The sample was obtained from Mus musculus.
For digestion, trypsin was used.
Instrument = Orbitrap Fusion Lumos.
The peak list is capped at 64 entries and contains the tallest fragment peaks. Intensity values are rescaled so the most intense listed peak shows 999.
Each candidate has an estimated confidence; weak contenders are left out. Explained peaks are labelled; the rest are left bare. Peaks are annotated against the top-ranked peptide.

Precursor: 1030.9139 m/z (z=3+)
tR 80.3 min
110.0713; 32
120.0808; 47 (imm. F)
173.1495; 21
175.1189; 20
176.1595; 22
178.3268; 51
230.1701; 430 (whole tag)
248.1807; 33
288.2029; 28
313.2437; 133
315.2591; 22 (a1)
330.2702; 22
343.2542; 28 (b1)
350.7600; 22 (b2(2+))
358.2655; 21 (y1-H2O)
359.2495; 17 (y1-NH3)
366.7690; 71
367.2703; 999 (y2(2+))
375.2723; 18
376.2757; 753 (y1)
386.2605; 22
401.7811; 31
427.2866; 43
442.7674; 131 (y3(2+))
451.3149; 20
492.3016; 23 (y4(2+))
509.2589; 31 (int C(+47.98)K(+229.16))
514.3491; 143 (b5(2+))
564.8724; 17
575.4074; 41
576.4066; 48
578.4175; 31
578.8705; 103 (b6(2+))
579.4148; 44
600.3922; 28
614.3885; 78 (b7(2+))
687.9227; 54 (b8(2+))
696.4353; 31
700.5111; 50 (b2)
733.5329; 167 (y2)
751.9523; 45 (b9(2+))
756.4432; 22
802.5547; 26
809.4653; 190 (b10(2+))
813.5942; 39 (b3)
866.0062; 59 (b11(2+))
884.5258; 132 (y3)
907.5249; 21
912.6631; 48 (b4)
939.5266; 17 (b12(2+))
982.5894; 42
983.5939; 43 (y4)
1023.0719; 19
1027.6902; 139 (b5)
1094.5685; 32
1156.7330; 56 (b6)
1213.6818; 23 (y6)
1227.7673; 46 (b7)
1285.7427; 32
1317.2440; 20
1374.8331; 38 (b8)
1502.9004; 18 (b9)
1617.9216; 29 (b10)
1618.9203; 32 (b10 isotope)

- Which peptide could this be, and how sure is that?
  1. (+229.16)-LK(+229.16)LVDEAFQDLM(+15.99)TEVC(+47.98)K(+229.16)K(+229.16)	0.90

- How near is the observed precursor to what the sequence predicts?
  Using the theoretical m/z of 1030.9127, one obtains an error of +1.1 ppm.

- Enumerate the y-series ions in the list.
  y1, y2, y3, y4 and y6.

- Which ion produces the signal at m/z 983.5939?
  The peak at m/z 983.5939 is the ion y4, which here means the last 4 residues (VCKK), charge 1+.

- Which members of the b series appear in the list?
  b1, b2, b3, b4, b5, b6, b7, b8, b9, b10, b11 and b12.